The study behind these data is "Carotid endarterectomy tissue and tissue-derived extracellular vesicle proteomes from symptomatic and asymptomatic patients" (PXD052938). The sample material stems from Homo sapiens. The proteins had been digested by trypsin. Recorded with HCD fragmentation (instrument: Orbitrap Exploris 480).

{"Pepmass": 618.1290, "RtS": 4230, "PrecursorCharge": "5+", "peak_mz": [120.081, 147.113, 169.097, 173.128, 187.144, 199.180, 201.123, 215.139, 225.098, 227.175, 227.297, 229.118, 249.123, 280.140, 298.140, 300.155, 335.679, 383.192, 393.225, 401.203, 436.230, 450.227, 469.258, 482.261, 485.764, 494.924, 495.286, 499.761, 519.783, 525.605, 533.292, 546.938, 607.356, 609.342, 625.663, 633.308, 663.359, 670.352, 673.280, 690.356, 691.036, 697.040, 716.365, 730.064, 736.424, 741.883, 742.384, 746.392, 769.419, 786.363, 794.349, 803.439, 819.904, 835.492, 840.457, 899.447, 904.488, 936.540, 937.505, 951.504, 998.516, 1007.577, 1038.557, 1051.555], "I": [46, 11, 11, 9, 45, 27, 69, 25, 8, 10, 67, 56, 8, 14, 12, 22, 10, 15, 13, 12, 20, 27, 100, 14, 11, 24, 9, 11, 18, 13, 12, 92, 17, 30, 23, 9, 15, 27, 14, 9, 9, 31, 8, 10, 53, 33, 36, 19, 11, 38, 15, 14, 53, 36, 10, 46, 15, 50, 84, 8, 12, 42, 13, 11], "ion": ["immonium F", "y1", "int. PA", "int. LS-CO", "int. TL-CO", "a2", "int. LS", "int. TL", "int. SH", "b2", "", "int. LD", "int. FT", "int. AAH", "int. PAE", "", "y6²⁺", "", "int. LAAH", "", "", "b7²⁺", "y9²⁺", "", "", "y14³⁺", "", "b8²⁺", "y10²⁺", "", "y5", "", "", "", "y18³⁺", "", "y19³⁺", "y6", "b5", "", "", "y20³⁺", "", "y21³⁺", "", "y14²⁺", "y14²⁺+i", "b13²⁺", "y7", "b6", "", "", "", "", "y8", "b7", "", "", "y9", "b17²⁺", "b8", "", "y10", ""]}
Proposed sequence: LLSHC(+119.00)LLVTLAAHLPAEFTPAVHASLDK
Estimated probability: 85%
Not ruled out: another sequence or form 15%
Molecular formula: C139H224N36O39S2 | Calculated mass: 3085.6093 Da | Cleavages seen: 17 of 27 | Protein's organism: Homo sapiens